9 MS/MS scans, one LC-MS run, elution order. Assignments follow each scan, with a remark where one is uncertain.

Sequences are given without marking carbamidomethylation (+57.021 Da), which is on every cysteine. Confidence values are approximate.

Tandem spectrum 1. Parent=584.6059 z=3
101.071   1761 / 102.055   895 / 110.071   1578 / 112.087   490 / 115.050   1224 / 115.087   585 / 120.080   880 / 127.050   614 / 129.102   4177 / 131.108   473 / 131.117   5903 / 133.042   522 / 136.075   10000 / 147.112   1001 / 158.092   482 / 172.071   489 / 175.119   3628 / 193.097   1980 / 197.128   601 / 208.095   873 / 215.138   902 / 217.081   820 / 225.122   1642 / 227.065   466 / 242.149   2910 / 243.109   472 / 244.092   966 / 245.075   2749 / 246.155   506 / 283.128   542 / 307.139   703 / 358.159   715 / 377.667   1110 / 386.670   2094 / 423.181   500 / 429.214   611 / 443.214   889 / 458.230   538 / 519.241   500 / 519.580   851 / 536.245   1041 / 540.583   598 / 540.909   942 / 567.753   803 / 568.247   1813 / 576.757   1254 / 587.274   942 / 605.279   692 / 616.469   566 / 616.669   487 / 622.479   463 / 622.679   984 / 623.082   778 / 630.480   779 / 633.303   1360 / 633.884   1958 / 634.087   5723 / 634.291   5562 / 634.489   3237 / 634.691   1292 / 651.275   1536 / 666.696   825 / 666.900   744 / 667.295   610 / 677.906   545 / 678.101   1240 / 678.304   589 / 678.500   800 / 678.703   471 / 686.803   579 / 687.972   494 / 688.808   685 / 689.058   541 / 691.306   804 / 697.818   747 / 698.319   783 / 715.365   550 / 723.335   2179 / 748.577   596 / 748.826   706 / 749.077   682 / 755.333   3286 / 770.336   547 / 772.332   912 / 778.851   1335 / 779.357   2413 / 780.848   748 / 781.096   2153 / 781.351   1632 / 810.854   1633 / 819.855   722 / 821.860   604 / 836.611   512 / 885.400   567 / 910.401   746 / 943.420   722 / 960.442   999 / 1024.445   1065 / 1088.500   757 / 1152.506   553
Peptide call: LQDEIQNMKEEM[Oxidation]AR at M+1
Conf.: 0.90
Other candidates: none found
Modified residues: oxidation on M12
Backbone bonds with an ion: 10 of 13
Protein: Vimentin (VIM, P08670)
Location: 365-378
Neutral mass: 1750.796 Da (M+1 peak)
Stretches of unproven order: L1-Q2, E10-M12
Marked peaks: immonium Q 101.071; immonium E 102.055; immonium R-17 112.087; y_1-17 158.092; y_1 175.119; b_2-17 225.122; b_2 242.149; y_2 246.155; internal DEI 358.159; y_4-64 458.230; y_9-18^2+ 567.753; y_9-17^2+ 568.247; y_9^2+ 576.757; y_5-64 587.274; y_10^2+ 633.303; y_5 651.275; y_11-18^2+ 688.808; y_11^2+ 697.818; y_11^2+ iso1 698.319; y_6-64 715.365; y_12-64^2+ 723.335; y_12^2+ 755.333; y_6 779.357; y_13-17^2+ 810.854; y_7 910.401; y_8 1024.445; y_9 1152.506

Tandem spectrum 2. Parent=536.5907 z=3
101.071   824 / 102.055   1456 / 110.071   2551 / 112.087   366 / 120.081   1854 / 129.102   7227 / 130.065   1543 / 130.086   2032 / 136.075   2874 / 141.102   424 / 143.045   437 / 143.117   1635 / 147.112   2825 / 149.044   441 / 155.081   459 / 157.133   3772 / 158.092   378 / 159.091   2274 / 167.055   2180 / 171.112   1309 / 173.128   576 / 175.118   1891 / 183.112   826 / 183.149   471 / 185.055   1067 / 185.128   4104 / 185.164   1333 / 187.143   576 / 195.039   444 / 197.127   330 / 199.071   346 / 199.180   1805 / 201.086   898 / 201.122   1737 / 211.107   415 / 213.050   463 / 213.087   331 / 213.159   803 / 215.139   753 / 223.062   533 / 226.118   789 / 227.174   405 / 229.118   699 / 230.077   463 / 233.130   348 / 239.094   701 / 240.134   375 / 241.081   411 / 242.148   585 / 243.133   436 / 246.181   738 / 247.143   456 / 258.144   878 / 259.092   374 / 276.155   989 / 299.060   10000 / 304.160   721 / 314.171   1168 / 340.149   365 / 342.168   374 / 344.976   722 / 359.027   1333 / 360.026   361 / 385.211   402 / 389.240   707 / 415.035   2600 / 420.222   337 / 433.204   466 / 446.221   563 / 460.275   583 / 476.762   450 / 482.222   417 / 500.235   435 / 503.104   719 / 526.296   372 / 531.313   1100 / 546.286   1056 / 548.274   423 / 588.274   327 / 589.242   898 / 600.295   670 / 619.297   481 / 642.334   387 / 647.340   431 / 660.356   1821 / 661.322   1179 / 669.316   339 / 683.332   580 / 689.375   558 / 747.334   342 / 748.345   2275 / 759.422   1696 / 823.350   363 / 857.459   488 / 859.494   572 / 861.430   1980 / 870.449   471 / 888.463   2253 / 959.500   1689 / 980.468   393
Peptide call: NKQ[Deamidated]EVM[Oxidation]ISDLEER
Conf.: 0.45
Other candidates: N[Deamidated]KQEVM[Oxidation]ISDLEER, probability 0.35
Protein: Myosin-10 (MYH10, P35580)
Location: 1030-1042
Neutral mass: 1606.750 Da
Marked peaks under the best match: immonium E 102.055; immonium R-17 112.087; y_1-17 158.092; y_1 175.118; b_2-17 226.118; y_2 304.160; y_3 433.204; y_4 546.286; b_5 600.295; b_6-64 683.332; b_6 747.334; y_6 748.345; y_7 861.430

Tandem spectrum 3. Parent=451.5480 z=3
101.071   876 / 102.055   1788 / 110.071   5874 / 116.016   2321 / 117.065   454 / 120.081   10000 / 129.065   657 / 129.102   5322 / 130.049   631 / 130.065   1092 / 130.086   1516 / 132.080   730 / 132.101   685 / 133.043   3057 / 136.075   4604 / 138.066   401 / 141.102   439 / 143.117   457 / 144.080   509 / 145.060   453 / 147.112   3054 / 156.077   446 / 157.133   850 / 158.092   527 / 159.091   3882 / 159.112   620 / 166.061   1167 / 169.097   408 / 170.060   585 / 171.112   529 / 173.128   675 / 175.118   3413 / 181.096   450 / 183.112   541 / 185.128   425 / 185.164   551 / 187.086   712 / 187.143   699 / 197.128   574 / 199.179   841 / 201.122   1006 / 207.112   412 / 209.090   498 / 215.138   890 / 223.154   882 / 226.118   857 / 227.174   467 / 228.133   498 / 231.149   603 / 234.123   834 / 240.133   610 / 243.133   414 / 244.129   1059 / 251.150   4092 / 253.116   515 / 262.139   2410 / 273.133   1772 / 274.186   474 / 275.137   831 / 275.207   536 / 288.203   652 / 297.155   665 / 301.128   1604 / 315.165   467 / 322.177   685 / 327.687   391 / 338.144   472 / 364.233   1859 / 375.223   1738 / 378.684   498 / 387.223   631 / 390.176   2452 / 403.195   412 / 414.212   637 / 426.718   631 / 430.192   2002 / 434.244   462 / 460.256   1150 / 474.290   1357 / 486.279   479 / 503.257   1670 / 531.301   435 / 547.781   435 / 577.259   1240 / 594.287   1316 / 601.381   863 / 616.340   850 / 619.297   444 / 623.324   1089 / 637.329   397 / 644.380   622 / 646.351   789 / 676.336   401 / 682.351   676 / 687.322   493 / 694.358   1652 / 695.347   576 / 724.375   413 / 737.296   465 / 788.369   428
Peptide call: DKADFCIIHYA
Conf.: 0.99
Other candidates: none found
Modified residues: only the fixed ones
Backbone bonds with an ion: 9 of 10
Neutral mass: 1351.622 Da
Stretches of unproven order: Y10-A11
Marked peaks: immonium H 110.071; immonium F 120.081; immonium C(cam) 133.043; immonium Y 136.075; b_2-18 226.118; b_2 244.129; y_2 253.116; b_3-18 297.155; b_3 315.165; internal IIH 364.233; y_3 390.176; internal IHY 414.212; b_4 430.192; y_4 503.257; b_5 577.259; y_5 616.340; y_10^2+ 619.297; b_6 737.296

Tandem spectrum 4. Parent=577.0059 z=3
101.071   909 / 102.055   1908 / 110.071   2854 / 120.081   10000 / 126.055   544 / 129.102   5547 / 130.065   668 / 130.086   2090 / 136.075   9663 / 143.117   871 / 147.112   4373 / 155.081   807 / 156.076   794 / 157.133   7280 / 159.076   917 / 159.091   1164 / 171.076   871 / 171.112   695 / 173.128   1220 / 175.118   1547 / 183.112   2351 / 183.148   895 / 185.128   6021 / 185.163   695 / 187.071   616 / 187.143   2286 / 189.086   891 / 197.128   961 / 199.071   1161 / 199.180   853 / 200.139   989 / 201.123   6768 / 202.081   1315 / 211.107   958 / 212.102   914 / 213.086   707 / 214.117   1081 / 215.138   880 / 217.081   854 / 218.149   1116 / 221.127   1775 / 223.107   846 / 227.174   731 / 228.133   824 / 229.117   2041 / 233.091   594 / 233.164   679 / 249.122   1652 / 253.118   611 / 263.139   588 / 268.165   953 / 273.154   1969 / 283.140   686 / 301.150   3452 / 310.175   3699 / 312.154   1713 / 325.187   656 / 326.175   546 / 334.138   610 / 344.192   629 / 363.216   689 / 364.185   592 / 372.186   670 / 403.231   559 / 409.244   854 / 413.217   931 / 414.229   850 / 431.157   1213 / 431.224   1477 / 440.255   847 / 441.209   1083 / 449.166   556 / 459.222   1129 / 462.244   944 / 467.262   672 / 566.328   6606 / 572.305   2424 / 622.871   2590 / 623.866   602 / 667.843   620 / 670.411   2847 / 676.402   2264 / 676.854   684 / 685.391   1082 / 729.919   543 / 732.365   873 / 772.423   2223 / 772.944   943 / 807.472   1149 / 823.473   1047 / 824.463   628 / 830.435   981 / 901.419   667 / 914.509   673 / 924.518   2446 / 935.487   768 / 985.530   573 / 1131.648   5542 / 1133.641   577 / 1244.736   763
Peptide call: IASGGVLPNIHPELLAK
Conf.: 0.90
Other candidates: none found
Modified residues: none
Backbone bonds with an ion: 7 of 16
Protein: Core histone macro-H2A.1 (MACROH2A1, O75367)
Location: 100-116
Neutral mass: 1727.996 Da
Stretches of unproven order: I1-A2, S3-V6, P8-I10, P12-L15
Marked peaks: immonium E 102.055; immonium H 110.071; y_1-18 129.102; y_1-17 130.086; y_1 147.112; a_2 157.133; b_2 185.128; y_2-18 200.139; y_2-17 201.123; internal SGG 202.081; internal GGV 214.117; y_2 218.149; internal SGGV 301.150; internal LPN 325.187; internal PNIH 462.244; b_6-18 467.262; y_10^2+ 566.328; y_11^2+ 622.871; y_6 670.411; y_15^2+ 772.944; y_7 807.472; y_10 1131.648; y_11 1244.736

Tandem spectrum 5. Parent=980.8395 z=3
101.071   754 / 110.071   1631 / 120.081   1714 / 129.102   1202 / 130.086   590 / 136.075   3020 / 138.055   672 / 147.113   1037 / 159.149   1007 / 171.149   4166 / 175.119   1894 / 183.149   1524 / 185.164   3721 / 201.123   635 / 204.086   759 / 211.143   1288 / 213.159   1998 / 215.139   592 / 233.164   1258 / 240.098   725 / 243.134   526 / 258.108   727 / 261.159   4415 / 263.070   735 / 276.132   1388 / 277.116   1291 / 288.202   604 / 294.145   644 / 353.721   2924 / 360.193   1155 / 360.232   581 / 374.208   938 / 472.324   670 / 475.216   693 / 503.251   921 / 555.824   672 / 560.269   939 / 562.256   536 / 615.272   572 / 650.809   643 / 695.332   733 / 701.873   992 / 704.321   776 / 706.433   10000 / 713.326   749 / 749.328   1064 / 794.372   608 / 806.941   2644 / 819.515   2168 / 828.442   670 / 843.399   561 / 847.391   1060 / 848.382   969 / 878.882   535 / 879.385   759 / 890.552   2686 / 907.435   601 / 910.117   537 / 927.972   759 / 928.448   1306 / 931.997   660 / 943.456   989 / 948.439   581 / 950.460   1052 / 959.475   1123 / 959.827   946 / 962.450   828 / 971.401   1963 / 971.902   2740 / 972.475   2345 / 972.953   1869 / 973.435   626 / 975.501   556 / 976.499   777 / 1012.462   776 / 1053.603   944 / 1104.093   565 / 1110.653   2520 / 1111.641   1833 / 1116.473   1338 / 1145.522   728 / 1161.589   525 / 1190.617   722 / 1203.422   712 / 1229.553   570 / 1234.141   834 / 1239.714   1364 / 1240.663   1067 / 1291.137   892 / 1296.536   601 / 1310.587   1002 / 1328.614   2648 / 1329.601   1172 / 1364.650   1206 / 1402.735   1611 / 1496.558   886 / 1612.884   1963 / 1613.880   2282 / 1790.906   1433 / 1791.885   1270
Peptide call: IVM[Oxidation]DSGDGVTHTVPIYEGYALPHAILR
Conf.: 0.99
Other candidates: none found
Modified residues: oxidation on M3
Backbone bonds with an ion: 18 of 26
Neutral mass: 2939.497 Da
Stretches of unproven order: I1-V2, G8-T12, Y16-E17, P22-H23, A24-I25
Marked peaks: immonium H 110.071; immonium Y 136.075; y_1 175.119; internal PI-28 183.149; a_2 185.164; internal VT 201.123; internal PI 211.143; b_2 213.159; internal M[Oxidation]D 263.070; y_2 288.202; y_6^2+ 353.721; b_3 360.193; internal PIY 374.208; y_4 472.324; b_4 475.216; internal PIYE 503.251; y_10^2+ 555.824; internal PIYEG 560.269; b_5 562.256; b_12^2+ 615.272; y_12^2+ 701.873; b_14-18^2+ 704.321; y_6 706.433; b_14^2+ 713.326; y_14^2+ 806.941; y_7 819.515; y_8 890.552; y_25^3+ 910.117; b_10-18 973.435; y_9 1053.603; y_20^2+ 1104.093; y_10 1110.653; y_21^2+ 1161.589; b_12 1229.553; y_24^2+ 1291.137; b_13-18 1310.587; b_13 1328.614; y_25^2+ 1364.650; y_12 1402.735; y_14 1612.884; y_14 iso1 1613.880

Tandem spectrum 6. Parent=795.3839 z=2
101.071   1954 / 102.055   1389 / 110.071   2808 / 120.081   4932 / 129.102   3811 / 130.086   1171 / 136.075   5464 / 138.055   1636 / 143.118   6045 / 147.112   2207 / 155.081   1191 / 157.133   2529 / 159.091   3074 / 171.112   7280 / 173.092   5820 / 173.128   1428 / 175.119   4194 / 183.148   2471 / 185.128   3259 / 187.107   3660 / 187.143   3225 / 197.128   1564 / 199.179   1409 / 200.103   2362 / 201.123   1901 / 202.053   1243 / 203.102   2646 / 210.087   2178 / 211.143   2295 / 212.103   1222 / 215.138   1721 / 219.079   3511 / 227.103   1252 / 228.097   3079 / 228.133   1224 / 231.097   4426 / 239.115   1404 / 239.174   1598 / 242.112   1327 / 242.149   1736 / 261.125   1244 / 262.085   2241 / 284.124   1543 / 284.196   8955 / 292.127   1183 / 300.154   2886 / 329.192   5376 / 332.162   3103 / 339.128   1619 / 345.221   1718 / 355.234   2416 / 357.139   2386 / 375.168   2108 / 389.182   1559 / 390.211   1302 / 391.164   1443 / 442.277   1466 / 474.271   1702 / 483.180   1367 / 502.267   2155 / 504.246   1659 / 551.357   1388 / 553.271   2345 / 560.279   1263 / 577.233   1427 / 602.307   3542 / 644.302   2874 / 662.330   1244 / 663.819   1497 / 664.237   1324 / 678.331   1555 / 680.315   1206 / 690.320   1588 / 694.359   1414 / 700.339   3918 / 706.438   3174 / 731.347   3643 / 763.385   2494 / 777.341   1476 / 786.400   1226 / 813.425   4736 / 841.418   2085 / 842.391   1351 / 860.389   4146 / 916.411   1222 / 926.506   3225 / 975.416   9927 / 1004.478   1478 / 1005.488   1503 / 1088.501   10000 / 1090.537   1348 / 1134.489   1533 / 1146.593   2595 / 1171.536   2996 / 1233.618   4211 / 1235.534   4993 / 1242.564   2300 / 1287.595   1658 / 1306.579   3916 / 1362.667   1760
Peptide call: GILAM[Oxidation]LDEECLRPG
Conf.: 0.99
Other candidates: none found
Modified residues: oxidation on M5
Backbone bonds with an ion: 11 of 13
Neutral mass: 1588.753 Da
Stretches of unproven order: G1-I2, P13-G14
Marked peaks: immonium E 102.055; a_2 143.118; y_2-18 155.081; b_2 171.112; y_2 173.092; b_3 284.196; y_3 329.192; internal LAM[Oxidation] 332.162; b_4 355.234; y_4 442.277; a_5 474.271; b_5 502.267; b_6-64 551.357; y_5 602.307; b_12-18^2+ 700.339; y_6 731.347; precursor-64^2+ 763.385; y_7 860.389; y_8 975.416; y_9 1088.501; y_10-64 1171.536; y_10 1235.534; y_11 1306.579

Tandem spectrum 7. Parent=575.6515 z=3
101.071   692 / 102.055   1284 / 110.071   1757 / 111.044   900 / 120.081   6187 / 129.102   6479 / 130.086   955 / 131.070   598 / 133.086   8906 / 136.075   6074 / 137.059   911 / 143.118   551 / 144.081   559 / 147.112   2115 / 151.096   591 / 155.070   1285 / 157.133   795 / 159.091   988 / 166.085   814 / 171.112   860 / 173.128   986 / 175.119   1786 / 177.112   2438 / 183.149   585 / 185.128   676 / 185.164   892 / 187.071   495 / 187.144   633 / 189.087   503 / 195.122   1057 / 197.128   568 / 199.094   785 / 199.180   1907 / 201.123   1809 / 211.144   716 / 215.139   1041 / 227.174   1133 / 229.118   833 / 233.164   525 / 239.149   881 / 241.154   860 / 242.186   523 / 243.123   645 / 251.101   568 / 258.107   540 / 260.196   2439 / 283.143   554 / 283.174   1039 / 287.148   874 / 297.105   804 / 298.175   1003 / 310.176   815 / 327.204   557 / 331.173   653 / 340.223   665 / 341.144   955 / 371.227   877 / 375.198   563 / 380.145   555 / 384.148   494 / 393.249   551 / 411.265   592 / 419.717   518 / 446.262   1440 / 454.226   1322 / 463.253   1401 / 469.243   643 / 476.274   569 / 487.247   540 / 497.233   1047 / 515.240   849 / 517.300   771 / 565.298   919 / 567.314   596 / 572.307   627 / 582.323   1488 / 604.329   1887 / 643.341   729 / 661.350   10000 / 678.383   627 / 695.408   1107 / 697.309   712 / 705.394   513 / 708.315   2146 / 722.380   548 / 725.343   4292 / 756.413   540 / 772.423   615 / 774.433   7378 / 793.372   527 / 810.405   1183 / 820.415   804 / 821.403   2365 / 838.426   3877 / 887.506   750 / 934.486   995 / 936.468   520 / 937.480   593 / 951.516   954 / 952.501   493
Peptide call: [Formyl]-DIKPENLLLGSAGELK
Conf.: 0.75
Other candidates: DIK[Formyl]PENLLLGSAGELK, probability 0.05
Protein: Aurora kinase A (AURKA, O14965)
Location: 256-271
Neutral mass: 1723.933 Da
Marked peaks under the best match: immonium E 102.055; y_1-18 129.102; y_1-17 130.086; y_1 147.112; y_3^2+ 195.122; a_2 229.118; y_2-18 242.186; internal AGE 258.107; y_2 260.196; internal PEN 341.144; y_3-18 371.227; b_7^2+ 419.717; y_4 446.262; internal PENL 454.226; y_5 517.300; internal PENLL 567.314; y_6 604.329; y_7-18 643.341; y_7 661.350; b_6-17 708.315; b_6 725.343; y_8 774.433; b_7-18 820.415; b_7-17 821.403; b_7 838.426; b_8-17 934.486; b_8 951.516

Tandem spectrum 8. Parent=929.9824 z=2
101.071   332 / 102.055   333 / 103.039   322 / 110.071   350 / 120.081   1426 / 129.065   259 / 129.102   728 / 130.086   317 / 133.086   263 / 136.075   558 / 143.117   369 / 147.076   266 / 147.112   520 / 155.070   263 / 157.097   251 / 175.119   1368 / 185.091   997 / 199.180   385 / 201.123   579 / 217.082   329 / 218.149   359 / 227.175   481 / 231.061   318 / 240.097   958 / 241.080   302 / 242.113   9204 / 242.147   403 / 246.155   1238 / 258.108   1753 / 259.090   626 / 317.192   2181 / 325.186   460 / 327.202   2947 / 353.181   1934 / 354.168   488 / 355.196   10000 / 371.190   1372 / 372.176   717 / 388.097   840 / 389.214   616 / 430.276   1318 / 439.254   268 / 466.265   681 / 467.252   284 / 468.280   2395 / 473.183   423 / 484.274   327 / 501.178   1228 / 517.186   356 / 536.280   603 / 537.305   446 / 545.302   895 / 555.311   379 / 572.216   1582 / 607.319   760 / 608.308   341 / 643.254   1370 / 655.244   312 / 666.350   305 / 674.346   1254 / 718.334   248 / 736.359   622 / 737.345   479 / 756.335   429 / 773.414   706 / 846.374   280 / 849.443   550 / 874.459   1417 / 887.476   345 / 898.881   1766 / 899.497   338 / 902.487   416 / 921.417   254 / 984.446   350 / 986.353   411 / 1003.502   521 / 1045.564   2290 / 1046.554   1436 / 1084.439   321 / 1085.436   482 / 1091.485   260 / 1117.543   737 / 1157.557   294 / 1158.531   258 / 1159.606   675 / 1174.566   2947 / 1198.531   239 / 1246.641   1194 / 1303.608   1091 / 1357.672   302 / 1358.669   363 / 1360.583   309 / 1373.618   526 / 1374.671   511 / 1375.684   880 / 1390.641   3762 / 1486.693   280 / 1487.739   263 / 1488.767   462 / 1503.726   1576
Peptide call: EQLLQ[Deamidated]SNPVLEAFGNAK
Conf.: 0.99
Other candidates: none found
Modified residues: deamidation on Q5
Backbone bonds with an ion: 13 of 16
Neutral mass: 1857.950 Da
Stretches of unproven order: E1-Q2, P8-V9, G14-N15
Marked peaks: immonium Q 101.071; a_1 102.055; immonium F 120.081; y_1-18 129.102; y_1-17 130.086; y_1 147.112; y_2-17 201.123; y_2 218.149; b_2-18 240.097; b_2-17 241.080; b_2 258.108; b_3-18 353.181; b_3-17 354.168; b_3 371.190; y_4 389.214; internal PVLE 439.254; b_4-18 466.265; b_4-17 467.252; b_4 484.274; y_5 536.280; y_6 607.319; y_7 736.359; y_8 849.443; y_10 1045.564; y_11 1159.606; y_12 1246.641; y_13-18 1357.672; y_13-18 iso1 1358.669; y_13 1375.684; y_14 1488.767

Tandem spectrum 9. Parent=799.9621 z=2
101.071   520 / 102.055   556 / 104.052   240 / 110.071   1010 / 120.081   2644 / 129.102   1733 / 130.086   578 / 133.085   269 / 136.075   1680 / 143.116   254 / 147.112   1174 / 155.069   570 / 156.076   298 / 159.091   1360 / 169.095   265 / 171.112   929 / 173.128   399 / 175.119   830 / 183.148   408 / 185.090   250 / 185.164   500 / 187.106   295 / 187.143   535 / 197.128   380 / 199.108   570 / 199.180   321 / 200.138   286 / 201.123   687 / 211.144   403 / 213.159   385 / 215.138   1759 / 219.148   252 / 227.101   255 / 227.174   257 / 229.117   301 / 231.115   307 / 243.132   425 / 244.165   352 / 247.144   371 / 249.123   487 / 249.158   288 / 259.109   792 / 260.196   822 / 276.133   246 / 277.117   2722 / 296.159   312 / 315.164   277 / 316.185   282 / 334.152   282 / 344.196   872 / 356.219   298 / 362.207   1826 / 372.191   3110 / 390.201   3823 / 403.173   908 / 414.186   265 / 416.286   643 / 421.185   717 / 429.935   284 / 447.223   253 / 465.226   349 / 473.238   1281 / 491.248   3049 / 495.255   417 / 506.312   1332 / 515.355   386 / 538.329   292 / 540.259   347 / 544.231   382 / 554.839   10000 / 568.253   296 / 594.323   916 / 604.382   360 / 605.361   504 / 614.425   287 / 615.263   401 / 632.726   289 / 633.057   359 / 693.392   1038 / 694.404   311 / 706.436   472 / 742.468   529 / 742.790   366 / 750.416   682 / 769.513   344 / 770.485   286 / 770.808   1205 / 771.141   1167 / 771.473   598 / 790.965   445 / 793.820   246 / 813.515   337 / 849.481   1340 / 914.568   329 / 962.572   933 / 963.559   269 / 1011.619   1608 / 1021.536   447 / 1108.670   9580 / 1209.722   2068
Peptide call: [Formyl]-FTITPPTAQVVGVLK
Conf.: 0.85
Other candidates: none found
Modified residues: formylation on the N-terminus
Backbone bonds with an ion: 11 of 14
Protein: F-actin-capping protein subunit alpha-1 (CAPZA1, P52907)
Location: 179-193
Neutral mass: 1597.910 Da
Stretches of unproven order: F1-T2, A8-Q9, G12-V13
Marked peaks: immonium Q 101.071; immonium F 120.081; y_1-18 129.102; y_1-17 130.086; y_1 147.112; internal TP-28 171.112; internal VL-28 185.164; internal TI-28 187.143; internal TI-18 197.128; internal TP 199.108; internal VL 213.159; internal TI 215.138; a_2 249.123; b_2-18 259.109; y_2 260.196; b_2 277.117; internal TPP 296.159; internal TIT 316.185; a_3 362.207; b_3-18 372.191; b_3 390.201; y_4 416.286; b_4-18 473.238; b_4 491.248; internal PPTAQ 495.255; y_10^2+ 506.312; y_5 515.355; y_11^2+ 554.839; internal PPTAQV 594.323; y_12^2+ 605.361; y_6 614.425; y_8 813.515; y_9 914.568; y_10 1011.619; y_11 1108.670; y_12 1209.722

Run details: The sample was taken from Homo sapiens. The study asks how oncogenic NRAS Q61 mutants are stabilised in melanoma and identifies CK1δ and the deubiquitinase USP46 as regulators. Tandem affinity purification coupled to mass spectrometry was used to find interactors of FLAG-S-tagged NRAS Q61R and USP46, compared with an empty vector control, in melanoma cells. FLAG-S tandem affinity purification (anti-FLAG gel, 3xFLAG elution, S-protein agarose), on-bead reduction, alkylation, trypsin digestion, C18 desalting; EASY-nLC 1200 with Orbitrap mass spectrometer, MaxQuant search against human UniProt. Experimental condition: material: cells; treatment: bait: FLAG-S-USP46; extract: tandem affinity purification (anti-FLAG then S-protein). The proteins had been digested by trypsin. Recorded with HCD fragmentation (instrument: Q Exactive).